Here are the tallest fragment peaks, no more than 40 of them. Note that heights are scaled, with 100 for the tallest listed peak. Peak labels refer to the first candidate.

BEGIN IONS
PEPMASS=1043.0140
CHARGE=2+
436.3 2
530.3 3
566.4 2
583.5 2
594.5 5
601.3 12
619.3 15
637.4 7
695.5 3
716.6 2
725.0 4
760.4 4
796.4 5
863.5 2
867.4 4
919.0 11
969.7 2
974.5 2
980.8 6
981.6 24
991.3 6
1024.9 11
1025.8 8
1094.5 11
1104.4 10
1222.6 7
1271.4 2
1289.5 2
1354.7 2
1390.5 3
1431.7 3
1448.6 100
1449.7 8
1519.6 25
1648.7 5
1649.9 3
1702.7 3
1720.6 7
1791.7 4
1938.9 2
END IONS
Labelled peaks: 436.3 y4 | 594.5 y6 +SA | 695.5 y7 +T | 796.4 y8 +T | 867.4 y9 +A | 981.6 y10 +N | 1094.5 y11 +I | 1222.6 y12 +Q | 1448.6 y14 +PE | 725.0 y14++ | 1519.6 y15 +A | 760.4 y15++ | 1648.7 y16 +E | 919.0 y18++ +ST | 637.4 b6 | 863.5 b8 +PE | 991.3 b9 +Q | 1104.4 b10 +I | 1289.5 b12 +NA | 1390.5 b13 +T | 1720.6 b17 | 1791.7 b18 +A | 1938.9 b19 +F | 1431.7 y14-NH3 | 619.3 b6-H2O | 1702.7 b17-H2O | 1449.7 y14 isotope
Peptide candidates:
- TFSTEAPEQINATTSAAAFK | 99%
Mods: none
Monoisotopic mass: 2084.0062 Da
Cleavages seen: 15 of 19
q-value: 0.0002
Neutral mass: 2084.013 Da
Order not shown by the fragments: T1-F2, S3-T4, P7-E8, S15-A16

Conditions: Organisms in this study: Bathymodiolus thermophilus and Bathymodiolus azoricus. Digestion of the proteins employed trypsin. Fragments were measured at unit resolution, so match them within 0.5 m/z.